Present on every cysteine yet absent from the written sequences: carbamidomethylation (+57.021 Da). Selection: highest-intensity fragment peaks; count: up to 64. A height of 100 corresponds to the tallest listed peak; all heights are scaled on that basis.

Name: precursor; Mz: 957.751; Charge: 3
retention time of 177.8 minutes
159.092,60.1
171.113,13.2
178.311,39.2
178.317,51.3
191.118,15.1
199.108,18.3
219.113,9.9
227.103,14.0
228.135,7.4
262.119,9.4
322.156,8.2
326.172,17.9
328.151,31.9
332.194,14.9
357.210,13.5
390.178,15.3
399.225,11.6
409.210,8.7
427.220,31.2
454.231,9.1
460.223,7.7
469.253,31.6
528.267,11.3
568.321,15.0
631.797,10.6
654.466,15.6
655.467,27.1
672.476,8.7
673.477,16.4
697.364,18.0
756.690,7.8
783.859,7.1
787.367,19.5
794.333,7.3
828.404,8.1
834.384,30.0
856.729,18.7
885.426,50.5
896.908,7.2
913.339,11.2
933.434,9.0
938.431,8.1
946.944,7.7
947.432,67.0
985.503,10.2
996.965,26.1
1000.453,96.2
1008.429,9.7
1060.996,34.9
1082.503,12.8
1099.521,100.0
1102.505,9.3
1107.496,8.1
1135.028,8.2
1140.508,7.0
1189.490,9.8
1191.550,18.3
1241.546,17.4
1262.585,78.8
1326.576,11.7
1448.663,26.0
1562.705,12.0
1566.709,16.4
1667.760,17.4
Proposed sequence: no confident match
Precursor neutral mass: 2870.231 Da

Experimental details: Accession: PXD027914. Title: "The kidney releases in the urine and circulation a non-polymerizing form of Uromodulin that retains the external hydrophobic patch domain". The sample material stems from Homo sapiens. Conditions of this sample: method: Orbitrap Fusion Lumos, trypsin digest, EThcD. Peptides were generated by digestion with trypsin. Fragmentation type: HCD.